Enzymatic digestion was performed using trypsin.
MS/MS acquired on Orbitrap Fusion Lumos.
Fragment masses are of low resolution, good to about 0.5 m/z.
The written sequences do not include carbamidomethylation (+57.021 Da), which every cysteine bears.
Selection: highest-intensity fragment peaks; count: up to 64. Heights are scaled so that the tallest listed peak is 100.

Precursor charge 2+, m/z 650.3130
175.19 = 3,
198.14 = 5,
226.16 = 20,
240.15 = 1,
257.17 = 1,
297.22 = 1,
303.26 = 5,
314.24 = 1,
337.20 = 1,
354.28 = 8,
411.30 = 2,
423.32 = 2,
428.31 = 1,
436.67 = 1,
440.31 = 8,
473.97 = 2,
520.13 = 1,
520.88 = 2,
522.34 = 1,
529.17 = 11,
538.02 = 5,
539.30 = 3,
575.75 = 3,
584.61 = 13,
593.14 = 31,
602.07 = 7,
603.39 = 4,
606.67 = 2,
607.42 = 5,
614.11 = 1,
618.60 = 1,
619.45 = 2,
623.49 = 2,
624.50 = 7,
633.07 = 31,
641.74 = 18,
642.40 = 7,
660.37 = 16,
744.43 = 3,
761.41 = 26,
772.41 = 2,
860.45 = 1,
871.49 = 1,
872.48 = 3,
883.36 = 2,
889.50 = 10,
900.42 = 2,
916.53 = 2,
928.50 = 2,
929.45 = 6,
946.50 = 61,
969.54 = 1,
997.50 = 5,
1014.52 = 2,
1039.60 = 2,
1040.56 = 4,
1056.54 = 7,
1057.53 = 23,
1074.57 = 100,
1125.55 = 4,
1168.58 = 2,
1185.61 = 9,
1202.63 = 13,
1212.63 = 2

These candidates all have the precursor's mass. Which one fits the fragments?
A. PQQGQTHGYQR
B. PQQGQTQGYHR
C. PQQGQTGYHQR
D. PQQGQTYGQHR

Candidate C. Matched ions (b and y): 17 for A, 15 for B, 20 for C and 17 for D.

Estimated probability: 99%
Marked peaks:
m/z 1074.57: y9
m/z 946.50: y8
m/z 593.14: y10-H2O^2
m/z 761.41: y6
m/z 1057.53: y9-NH3
m/z 226.16: b2
m/z 660.37: y5
m/z 1202.63: y10
m/z 889.50: y7
m/z 1185.61: y10-NH3
m/z 354.28: b3
m/z 440.31: y3
m/z 602.07: y10^2
m/z 1056.54: y9-H2O
m/z 929.45: y8-NH3
m/z 997.50: b9
m/z 538.02: y9^2
m/z 198.14: a2
m/z 303.26: y2
m/z 603.39: y4
m/z 1125.55: b10
m/z 175.19: y1
m/z 539.30: b5
m/z 744.43: y6-NH3
m/z 872.48: y7-NH3
m/z 411.30: b4
m/z 860.45: b8